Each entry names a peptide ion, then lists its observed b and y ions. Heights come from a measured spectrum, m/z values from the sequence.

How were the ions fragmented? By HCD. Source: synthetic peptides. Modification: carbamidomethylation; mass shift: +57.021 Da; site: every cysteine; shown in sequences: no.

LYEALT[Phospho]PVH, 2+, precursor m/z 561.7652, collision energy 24
156.077 130 y_1
255.145 20 y_2
277.155 849 b_2
323.652 20 y_5(2+)
352.198 330 y_3
359.170 10 y_6(2+)
406.197 290 b_3
423.691 60 y_7(2+)
477.234 170 b_4
505.223 260 y_8(2+)
533.212 210 y_4
590.318 50 b_5
646.296 270 y_5
717.333 669 y_6
846.376 999 y_7
1009.439 270 y_8

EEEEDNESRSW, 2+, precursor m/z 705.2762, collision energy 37
205.097 174 y_1
259.092 511 b_2
292.129 221 y_2
388.135 58 b_3
448.230 221 y_3
535.262 999 y_4
664.305 407 y_5
778.348 801 y_6
893.375 720 y_7
1022.417 453 y_8
1118.423 12 b_9
1151.460 383 y_9
1280.503 35 y_10

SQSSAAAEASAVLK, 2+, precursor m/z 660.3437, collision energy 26
147.113 90 y_1
216.098 709 b_2
260.197 50 y_2
303.130 130 b_3
461.199 40 b_5
517.334 40 y_5
532.236 30 b_6
588.372 140 y_6
717.414 200 y_7
788.451 509 y_8
859.488 599 y_9
930.525 260 y_10
1017.557 310 y_11
1104.589 999 y_12

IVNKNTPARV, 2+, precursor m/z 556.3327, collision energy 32
213.160 300 b_2
327.203 120 b_3
393.235 160 y_7(2+)
442.277 340 y_4
450.257 619 y_8(2+)
497.793 50 b_9(2+)
499.791 320 y_9(2+)
543.325 370 y_5
569.341 90 b_5
657.368 999 y_6
785.463 350 y_7
899.506 909 y_8
998.574 110 y_9

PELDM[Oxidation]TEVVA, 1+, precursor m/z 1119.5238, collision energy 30
227.103 380 b_2
340.187 320 b_3
455.214 999 b_4
602.249 370 b_5
703.297 170 b_6
832.339 959 b_7
931.408 829 b_8
1030.476 240 b_9

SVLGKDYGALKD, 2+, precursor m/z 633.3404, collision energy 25
134.045 10 y_1
187.108 440 b_2
262.140 420 y_2
300.192 130 b_3
357.213 30 b_4
375.224 70 y_3
446.261 10 y_4
455.237 20 y_8(2+)
483.748 130 y_9(2+)
485.308 20 b_5
503.282 50 y_5
540.290 999 y_10(2+)
566.822 100 b_11(2+)
589.824 50 y_11(2+)
600.335 200 b_6
666.346 170 y_6
763.398 40 b_7
781.373 130 y_7
820.420 30 b_8
891.457 160 b_9
909.468 60 y_8
966.489 310 y_9
1004.541 450 b_10
1079.573 260 y_10

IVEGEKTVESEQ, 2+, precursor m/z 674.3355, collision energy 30
147.076 999 y_1
213.160 230 b_2
276.119 40 y_2
342.202 40 b_3
363.151 30 y_3
528.266 50 b_5
601.301 30 b_11(2+)
820.405 50 y_7
856.477 40 b_8
985.520 50 b_9
1006.469 130 y_9
1135.511 170 y_10
1201.595 140 b_11
1234.580 50 y_11

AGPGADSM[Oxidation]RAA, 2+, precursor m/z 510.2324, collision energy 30
129.066 20 b_2
226.119 30 b_3
283.140 50 b_4
317.193 20 y_3
354.177 40 b_5
430.190 10 b_9(2+)
446.203 999 y_9(2+)
464.229 20 y_4
465.709 30 b_10(2+)
474.714 200 y_10(2+)
551.261 100 y_5
666.288 140 y_6
737.325 70 y_7
794.346 150 y_8
891.399 30 y_9

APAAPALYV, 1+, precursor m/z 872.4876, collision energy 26
169.097 90 b_2
240.134 160 b_3
281.150 30 y_2
311.171 240 b_4
394.234 40 y_3
408.224 100 b_5
465.271 10 y_4
479.261 220 b_6
562.324 999 y_5
592.345 639 b_7
633.361 170 y_6
704.398 10 y_7
755.409 390 b_8
801.451 50 y_8

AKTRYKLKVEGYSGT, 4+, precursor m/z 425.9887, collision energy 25
120.066 999 y_1
177.087 93 y_2
200.139 163 b_2
229.148 46 b_4(2+)
330.547 46 b_8(3+)
363.569 209 b_9(3+)
374.727 70 b_6(2+)
406.584 139 b_10(3+)
425.591 395 b_11(3+)
431.269 70 b_7(2+)
479.945 372 b_12(3+)
508.956 511 b_13(3+)
527.963 953 b_14(3+)
544.851 93 b_9(2+)
609.372 70 b_10(2+)
620.352 93 b_5
637.883 139 b_11(2+)
719.414 395 b_12(2+)
762.930 46 b_13(2+)

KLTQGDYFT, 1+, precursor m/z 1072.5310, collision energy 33
242.186 250 b_2
267.134 170 y_2
343.234 250 b_3
471.293 190 b_4
528.314 170 b_5
643.341 999 b_6
730.304 120 y_6
806.404 470 b_7
831.352 100 y_7
944.436 50 y_8
953.473 440 b_8

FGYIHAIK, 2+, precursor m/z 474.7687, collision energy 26
147.113 230 y_1
205.097 340 b_2
260.197 80 y_2
331.234 120 y_3
368.160 240 b_3
372.724 290 y_6(2+)
401.235 340 y_7(2+)
468.293 350 y_4
581.377 380 y_5
618.303 100 b_5
689.341 200 b_6
744.440 509 y_6
801.462 999 y_7